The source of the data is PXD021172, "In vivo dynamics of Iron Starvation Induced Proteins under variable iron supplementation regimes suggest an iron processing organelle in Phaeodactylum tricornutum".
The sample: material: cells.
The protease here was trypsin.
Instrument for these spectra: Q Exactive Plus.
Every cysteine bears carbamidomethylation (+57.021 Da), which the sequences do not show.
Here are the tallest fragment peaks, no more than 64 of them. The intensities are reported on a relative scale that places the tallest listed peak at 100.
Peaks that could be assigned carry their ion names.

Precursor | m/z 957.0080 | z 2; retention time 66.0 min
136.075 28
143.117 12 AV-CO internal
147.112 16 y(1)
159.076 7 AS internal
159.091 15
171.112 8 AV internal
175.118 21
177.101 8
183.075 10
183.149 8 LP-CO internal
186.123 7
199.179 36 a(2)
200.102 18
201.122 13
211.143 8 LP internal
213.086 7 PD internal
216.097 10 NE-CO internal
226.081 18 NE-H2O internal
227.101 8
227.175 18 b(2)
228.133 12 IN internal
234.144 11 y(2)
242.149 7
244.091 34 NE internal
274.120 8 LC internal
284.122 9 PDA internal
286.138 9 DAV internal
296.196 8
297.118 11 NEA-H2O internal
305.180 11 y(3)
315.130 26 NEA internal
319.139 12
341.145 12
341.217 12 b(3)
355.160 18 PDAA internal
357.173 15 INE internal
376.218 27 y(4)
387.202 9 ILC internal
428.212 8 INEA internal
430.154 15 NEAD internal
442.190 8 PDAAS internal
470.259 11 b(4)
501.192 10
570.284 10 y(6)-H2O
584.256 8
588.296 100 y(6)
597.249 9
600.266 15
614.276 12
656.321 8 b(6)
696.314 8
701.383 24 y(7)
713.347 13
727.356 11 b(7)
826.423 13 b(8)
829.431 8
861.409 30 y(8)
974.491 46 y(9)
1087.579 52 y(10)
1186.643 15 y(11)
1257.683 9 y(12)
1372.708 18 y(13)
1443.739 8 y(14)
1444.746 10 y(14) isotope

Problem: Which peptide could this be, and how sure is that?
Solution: LINEADAVILCLPDAASK
Estimated probability: 99%

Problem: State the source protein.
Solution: Semialdehyde dehydrogenase NAD-binding domain-containing protein (PHATR_36913, B5Y408), residues 83 to 100.